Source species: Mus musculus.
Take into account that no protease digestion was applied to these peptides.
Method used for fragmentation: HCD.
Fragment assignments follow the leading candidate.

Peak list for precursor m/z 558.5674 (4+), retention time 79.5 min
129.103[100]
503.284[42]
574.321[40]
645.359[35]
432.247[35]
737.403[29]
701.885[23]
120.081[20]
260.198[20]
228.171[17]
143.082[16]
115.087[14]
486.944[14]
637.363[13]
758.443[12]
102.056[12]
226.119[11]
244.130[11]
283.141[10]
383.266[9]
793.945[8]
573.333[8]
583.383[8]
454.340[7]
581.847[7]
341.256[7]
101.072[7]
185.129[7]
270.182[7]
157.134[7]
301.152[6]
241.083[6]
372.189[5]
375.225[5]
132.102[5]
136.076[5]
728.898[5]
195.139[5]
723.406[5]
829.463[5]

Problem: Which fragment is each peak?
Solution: {"101.072": "imm(Q)", "102.056": "imm(E)", "115.087": "AA-CO internal", "120.081": "imm(F)", "132.102": "y1", "143.082": "AA internal", "157.134": "AL-CO internal", "185.129": "AL internal", "228.171": "b2", "244.130": "DK internal", "260.198": "y2", "301.152": "GDK internal", "341.256": "b3", "372.189": "AGDK internal", "375.225": "y3", "432.247": "y4", "454.340": "b4", "503.284": "y5", "573.333": "b10++", "574.321": "y6", "583.383": "b5", "637.363": "b11++", "645.359": "y7", "701.885": "b12++", "737.403": "b13++", "758.443": "y8", "793.945": "b14++"}

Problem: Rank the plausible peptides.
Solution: {"VKLIESKEAFQEALAAAGDKL": "confident"}

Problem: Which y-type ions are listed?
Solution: y1, y2, y3, y4, y5, y6, y7 and y8.

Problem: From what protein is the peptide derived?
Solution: Thioredoxin (Txn, P10639), residues 2 to 22.